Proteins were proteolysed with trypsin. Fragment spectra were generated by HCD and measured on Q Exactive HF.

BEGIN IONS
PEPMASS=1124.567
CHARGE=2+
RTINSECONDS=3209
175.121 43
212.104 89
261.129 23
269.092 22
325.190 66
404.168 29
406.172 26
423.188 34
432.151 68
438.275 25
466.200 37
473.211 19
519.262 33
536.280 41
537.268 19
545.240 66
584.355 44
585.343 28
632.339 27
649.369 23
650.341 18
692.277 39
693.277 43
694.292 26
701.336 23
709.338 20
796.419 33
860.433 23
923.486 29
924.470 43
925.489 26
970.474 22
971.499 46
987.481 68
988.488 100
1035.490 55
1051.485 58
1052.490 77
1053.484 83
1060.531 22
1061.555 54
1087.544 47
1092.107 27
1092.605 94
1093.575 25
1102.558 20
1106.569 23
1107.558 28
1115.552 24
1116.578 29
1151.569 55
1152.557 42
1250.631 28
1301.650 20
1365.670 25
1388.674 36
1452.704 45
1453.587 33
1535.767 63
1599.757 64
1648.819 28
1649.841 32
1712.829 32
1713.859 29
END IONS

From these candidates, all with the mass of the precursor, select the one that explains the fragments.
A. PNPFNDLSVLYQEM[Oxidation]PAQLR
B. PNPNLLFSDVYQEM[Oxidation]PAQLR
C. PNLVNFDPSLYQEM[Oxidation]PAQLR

B, sequence PNPNLLFSDVYQEM[Oxidation]PAQLR. Ion matches (b and y): 8 for A, 15 for B and 8 for C.

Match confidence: 98%
Peaks accounted for: 175.121 (y1); 584.355 (y5); 860.433 (y7); 988.488 (y8); 1151.569 (y9); 1250.631 (y10); 1365.670 (y11); 1452.704 (y12); 1599.757 (y13); 1712.829 (y14); 970.474 (y16^2+); 212.104 (b2); 536.280 (b5); 649.369 (b6); 1388.674 (b12); 1301.650 (y11-CH4SO); 1535.767 (y13-CH4SO); 406.172 (b4-NH3); 519.262 (b5-NH3); 632.339 (b6-NH3); 1115.552 (precursor-H2O^2+); 325.190 (int. PNL); 438.275 (int. PNLL); 585.343 (int. PNLLF)